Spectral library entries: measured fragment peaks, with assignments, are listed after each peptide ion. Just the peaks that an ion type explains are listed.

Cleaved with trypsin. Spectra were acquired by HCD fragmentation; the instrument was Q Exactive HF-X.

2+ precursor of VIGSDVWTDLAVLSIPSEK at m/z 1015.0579
mz=129.104 height=9 annotation=y1-H2O+
mz=147.115 height=9 annotation=y1+
mz=185.167 height=27 annotation=a2+
mz=213.163 height=15 annotation=b2+
mz=359.159 height=17 annotation=int(GSDV)
mz=460.245 height=100 annotation=y4+
mz=472.246 height=21 annotation=b5+
mz=543.318 height=8 annotation=a6+
mz=571.313 height=13 annotation=b6+
mz=573.332 height=12 annotation=y5+
mz=660.362 height=23 annotation=y6+
mz=773.452 height=23 annotation=y7+
mz=872.522 height=16 annotation=y8+
mz=943.552 height=15 annotation=y9+
mz=1171.661 height=13 annotation=y11+
mz=1272.721 height=25 annotation=y12+
mz=1458.798 height=34 annotation=y13+
Certainty: almost certain, 99%

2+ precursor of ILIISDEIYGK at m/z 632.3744
mz=129.104 height=9 annotation=y1-H2O+
mz=136.078 height=45 annotation=imm(Y)
mz=147.115 height=6 annotation=y1+
mz=199.183 height=100 annotation=a2+
mz=201.126 height=5 annotation=int(IS)
mz=204.137 height=10 annotation=y2+
mz=227.178 height=94 annotation=b2+
mz=249.163 height=4 annotation=int(IY-CO)
mz=277.159 height=4 annotation=int(IY)
mz=332.114 height=7 annotation=int(SDE)
mz=340.264 height=17 annotation=b3+
mz=350.175 height=4 annotation=y3-NH3+
mz=367.203 height=26 annotation=y3+
mz=445.199 height=13 annotation=int(ISDE)
mz=480.288 height=8 annotation=y4+
mz=724.359 height=7 annotation=y6+
mz=811.394 height=41 annotation=y7+
mz=924.480 height=36 annotation=y8+
mz=1037.565 height=35 annotation=y9+
mz=1150.645 height=6 annotation=y10+
Certainty: almost certain, 99%

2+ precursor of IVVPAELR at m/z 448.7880
mz=175.122 height=13 annotation=y1+
mz=185.167 height=66 annotation=a2+
mz=213.163 height=87 annotation=b2+
mz=288.207 height=15 annotation=y2+
mz=293.175 height=38 annotation=y5++
mz=298.144 height=6 annotation=int(PAE)
mz=342.710 height=6 annotation=y6++
mz=488.289 height=8 annotation=y4+
mz=568.318 height=5 annotation=y5-NH3+
mz=585.343 height=100 annotation=y5+
mz=684.413 height=46 annotation=y6+
mz=783.485 height=9 annotation=y7+
Certainty: almost certain, 99%

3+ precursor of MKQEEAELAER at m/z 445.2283
mz=102.057 height=29 annotation=imm(E)
mz=104.055 height=12 annotation=imm(M)
mz=175.121 height=29 annotation=y1+
mz=304.166 height=100 annotation=y2+
mz=375.204 height=43 annotation=y3+
mz=488.290 height=35 annotation=y4+
mz=599.324 height=7 annotation=y5-H2O+
mz=617.333 height=14 annotation=y5+
mz=688.374 height=7 annotation=y6+
Certainty: highly likely, 90%